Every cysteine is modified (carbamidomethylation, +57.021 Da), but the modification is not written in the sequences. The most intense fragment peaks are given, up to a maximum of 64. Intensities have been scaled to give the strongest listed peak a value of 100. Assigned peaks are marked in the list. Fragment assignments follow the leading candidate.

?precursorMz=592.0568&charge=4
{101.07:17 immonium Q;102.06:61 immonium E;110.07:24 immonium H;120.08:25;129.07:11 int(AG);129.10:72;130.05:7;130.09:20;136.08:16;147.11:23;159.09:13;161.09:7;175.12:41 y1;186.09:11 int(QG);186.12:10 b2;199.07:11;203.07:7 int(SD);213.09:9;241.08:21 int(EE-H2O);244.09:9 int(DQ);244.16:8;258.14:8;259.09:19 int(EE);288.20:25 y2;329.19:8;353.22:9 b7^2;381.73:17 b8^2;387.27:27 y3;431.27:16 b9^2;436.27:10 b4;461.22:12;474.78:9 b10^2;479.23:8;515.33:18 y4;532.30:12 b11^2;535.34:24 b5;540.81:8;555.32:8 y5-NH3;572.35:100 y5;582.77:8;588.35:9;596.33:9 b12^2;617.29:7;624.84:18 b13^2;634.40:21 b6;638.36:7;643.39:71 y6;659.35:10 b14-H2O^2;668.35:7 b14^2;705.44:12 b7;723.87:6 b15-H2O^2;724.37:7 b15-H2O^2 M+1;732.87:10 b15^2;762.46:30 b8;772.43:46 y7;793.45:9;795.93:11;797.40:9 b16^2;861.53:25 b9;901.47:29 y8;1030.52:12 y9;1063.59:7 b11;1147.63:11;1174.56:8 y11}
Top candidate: KGHLVVAGVSDQGSEEEAGQVLR
P(correct): 99%
Close rivals: none
Modified residues: none; Elemental formula: C99H165N31O36; Monoisotopic mass: 2364.2034 Da; Precursor mass error: -2.2 ppm; Share of listed intensity explained: 73%; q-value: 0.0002

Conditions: Enzyme used for proteolysis: trypsin. Spectra were acquired on Q Exactive HF-X.